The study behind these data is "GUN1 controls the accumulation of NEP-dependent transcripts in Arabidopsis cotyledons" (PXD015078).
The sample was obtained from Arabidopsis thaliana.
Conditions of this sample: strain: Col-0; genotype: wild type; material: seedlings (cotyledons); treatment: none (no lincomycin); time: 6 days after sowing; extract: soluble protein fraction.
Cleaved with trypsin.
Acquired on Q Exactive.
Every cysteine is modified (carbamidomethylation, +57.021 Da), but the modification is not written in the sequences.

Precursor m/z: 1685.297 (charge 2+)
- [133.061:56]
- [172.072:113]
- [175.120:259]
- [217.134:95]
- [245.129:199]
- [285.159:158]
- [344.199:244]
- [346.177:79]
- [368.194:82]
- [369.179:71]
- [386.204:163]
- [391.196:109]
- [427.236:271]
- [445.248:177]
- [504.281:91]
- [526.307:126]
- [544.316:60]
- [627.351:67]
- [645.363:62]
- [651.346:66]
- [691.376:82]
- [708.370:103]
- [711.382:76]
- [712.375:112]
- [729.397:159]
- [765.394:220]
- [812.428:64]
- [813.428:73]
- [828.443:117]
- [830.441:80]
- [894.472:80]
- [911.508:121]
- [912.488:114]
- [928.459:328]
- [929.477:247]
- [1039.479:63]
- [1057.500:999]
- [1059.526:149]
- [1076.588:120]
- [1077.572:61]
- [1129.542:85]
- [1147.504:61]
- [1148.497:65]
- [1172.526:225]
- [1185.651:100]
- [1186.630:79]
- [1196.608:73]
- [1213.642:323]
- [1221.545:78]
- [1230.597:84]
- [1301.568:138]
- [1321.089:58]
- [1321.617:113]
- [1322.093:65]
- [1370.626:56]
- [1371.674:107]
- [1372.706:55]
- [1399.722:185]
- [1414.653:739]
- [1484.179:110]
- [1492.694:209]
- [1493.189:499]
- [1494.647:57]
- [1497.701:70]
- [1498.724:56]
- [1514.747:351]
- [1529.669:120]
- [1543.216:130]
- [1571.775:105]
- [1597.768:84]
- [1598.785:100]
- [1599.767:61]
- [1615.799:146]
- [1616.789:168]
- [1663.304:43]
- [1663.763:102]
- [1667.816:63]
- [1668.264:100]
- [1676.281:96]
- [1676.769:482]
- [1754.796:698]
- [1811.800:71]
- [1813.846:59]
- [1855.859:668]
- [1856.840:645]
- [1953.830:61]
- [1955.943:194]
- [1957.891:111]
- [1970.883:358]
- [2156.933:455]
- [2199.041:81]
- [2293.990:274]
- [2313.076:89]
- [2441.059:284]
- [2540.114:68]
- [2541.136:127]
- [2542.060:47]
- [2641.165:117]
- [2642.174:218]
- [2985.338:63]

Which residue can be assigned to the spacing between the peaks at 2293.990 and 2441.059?
The spacing of 147.069 matches phenylalanine (F), whose residue mass is 147.068.

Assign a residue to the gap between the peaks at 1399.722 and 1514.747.
The difference is 115.025, which corresponds to aspartate (D), residue mass 115.027.

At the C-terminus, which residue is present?
R, that is, arginine.

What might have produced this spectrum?
#1 NGITPFVTVFHWDTPQDLEDEYGGFLSER: 0.99

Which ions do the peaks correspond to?
172.072: b2; 175.120: y1; 217.134: PF-CO internal; 245.129: PF internal; 285.159: b3; 344.199: PFV internal; 346.177: TPF internal; 368.194: b4-H2O; 369.179: b4-NH3; 386.204: b4; 391.196: y3; 445.248: TPFV internal; 504.281: y4; 544.316: PFVTV internal; 651.346: y5; 708.370: y6; 711.382: b7-H2O; 712.375: b7-NH3; 729.397: b7; 765.394: y7; 812.428: b8-H2O; 813.428: b8-NH3; 830.441: b8; 911.508: b9-H2O; 912.488: b9-NH3; 928.459: y8; 1039.479: y9-H2O; 1057.500: y9; 1076.588: b10; 1147.504: y19 2+; 1172.526: y10; 1185.651: a11; 1196.608: b11-NH3; 1213.642: b11; 1221.545: b21 2+; 1301.568: y11; 1321.089: y22 2+; 1370.626: y23 2+; 1399.722: b12; 1414.653: y12; 1484.179: y25-NH3 2+; 1492.694: y25 2+; 1493.189: y25 2+ M+1; 1497.701: b13-NH3; 1514.747: b13; 1529.669: y13; 1543.216: y26 2+; 1597.768: b14-H2O; 1598.785: b14-NH3; 1599.767: y27 2+; 1615.799: b14; 1616.789: b14 M+1; 1676.281: precursor-H2O 2+; 1676.769: precursor-NH3 2+; 1754.796: y15; 1855.859: y16; 1953.830: y17-NH3; 1955.943: b17; 1970.883: y17; 2156.933: y18; 2293.990: y19; 2313.076: b20; 2441.059: y20; 2540.114: y21; 2541.136: y21 M+1; 2641.165: y22; 2642.174: y22 M+1

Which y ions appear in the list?
y1, y3, y4, y5, y6, y7, y8, y9, y10, y11, y12, y13, y15, y16, y17, y18, y19, y20, y21, y22, y23, y25, y26 and y27.

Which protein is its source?
Beta-glucosidase 23 (BGLU23, Q9SR37), residues 147 to 175 (shared; other genes: 2).

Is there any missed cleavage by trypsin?
None.